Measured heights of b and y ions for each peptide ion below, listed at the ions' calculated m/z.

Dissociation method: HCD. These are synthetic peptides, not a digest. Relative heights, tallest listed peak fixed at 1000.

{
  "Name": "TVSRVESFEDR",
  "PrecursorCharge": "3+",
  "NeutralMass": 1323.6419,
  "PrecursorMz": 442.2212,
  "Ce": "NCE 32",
  "m_z": [175.1190, 201.1234, 290.1459, 419.1885, 444.2565, 519.2542, 562.7702, 566.2569, 612.3044, 653.2889, 759.3995, 782.3315, 881.4000],
  "height": [130, 50, 120, 50, 20, 10, 1000, 40, 190, 80, 10, 40, 40],
  "ann": ["y1", "b2", "y2", "y3", "b4", "y8(2+)", "y9(2+)", "y4", "y10(2+)", "y5", "b7", "y6", "y7"]
}

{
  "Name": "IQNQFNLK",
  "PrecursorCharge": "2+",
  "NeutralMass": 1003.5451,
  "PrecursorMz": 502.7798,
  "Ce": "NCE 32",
  "m_z": [147.1128, 242.1499, 260.1969, 261.1577, 374.2398, 521.3082, 649.3668, 763.4097, 858.4468, 891.4683],
  "height": [610, 860, 420, 210, 240, 250, 80, 1000, 40, 210],
  "ann": ["y1", "b2", "y2", "y4(2+)", "y3", "y4", "y5", "y6", "b7", "y7"]
}

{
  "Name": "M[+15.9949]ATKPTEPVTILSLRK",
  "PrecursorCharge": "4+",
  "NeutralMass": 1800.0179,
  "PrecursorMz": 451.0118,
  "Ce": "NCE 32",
  "m_z": [147.1128, 219.0798, 252.1686, 303.2139, 308.7107, 320.1275, 342.8939, 365.2527, 388.1864, 415.7766, 416.2980, 436.7128, 451.9415, 465.3108, 503.3300, 513.8372, 536.7708, 545.2752, 552.3114, 616.4141, 628.8823, 677.4086, 729.4981, 775.3655, 830.5458, 929.6143, 971.4866, 1026.6670, 1072.5343],
  "height": [60, 80, 80, 30, 140, 20, 170, 50, 20, 110, 130, 140, 10, 40, 1000, 260, 50, 10, 90, 750, 20, 110, 130, 100, 210, 30, 20, 30, 20],
  "ann": ["y1", "b2", "y4(2+)", "y2", "y5(2+)", "b3", "y9(3+)", "y6(2+)", "b7(2+)", "y7(2+)", "y3", "b8(2+)", "y12(3+)", "y8(2+)", "y4", "y9(2+)", "b10(2+)", "b5", "b15(3+)", "y5", "y11(2+)", "y12(2+)", "y6", "b7", "y7", "y8", "b9", "y9", "b10"]
}

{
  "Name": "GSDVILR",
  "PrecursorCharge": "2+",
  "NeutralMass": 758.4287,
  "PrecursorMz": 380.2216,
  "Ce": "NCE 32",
  "m_z": [145.0608, 175.1190, 260.0877, 288.2030, 359.1561, 401.2871, 500.3555, 615.3824],
  "height": [190, 480, 160, 390, 20, 1000, 630, 690],
  "ann": ["b2", "y1", "b3", "y2", "b4", "y3", "y4", "y5"]
}